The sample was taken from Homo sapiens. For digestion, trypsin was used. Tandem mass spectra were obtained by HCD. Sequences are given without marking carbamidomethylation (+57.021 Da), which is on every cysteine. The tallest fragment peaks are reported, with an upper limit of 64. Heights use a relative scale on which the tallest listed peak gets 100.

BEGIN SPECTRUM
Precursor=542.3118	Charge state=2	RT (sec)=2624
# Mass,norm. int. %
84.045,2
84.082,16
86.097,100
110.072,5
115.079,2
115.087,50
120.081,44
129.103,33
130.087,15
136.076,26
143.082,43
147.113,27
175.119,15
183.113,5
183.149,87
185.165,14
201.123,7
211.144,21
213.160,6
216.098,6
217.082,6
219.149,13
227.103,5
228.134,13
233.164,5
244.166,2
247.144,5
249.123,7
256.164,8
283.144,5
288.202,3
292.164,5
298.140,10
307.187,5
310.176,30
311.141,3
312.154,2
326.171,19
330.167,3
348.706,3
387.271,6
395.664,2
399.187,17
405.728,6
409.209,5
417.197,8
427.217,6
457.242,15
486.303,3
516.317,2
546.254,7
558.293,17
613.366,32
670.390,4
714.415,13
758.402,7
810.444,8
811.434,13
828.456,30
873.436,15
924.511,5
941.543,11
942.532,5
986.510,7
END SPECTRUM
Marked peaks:
- y1 +R, 175.119
- y2 +L, 288.202
- y3 +V, 387.271
- y4 +E, 516.317
- y5 +P, 613.366
- y5 2+, 307.187
- y6 +T, 714.415
- y7 +N, 828.456
- y8 +I, 941.543
- b1 +[Carbamyl]-V, 143.082
- b2 +I, 256.164
- y6-H2O 2+, 348.706
- y7-H2O, 810.444
- y7-NH3, 811.434
- y7-H2O 2+, 405.728
- y8-NH3, 924.511
- a1, 115.087
- int PEV, 326.171
- int TPEV, 427.217
- immonium E-H2O, 84.045
- immonium L/I, 86.097
Hits: {"[Carbamyl]-VINTPEVLR": "high, 99%"}
PTMs: carbamylation on the N-terminus; Molecular formula: C47H82N14O15; Calculated monoisotopic mass: 1082.6084 Da; Backbone bonds with an ion: 8 of 8; Organism: Homo sapiens; Measured neutral mass: 1082.609 Da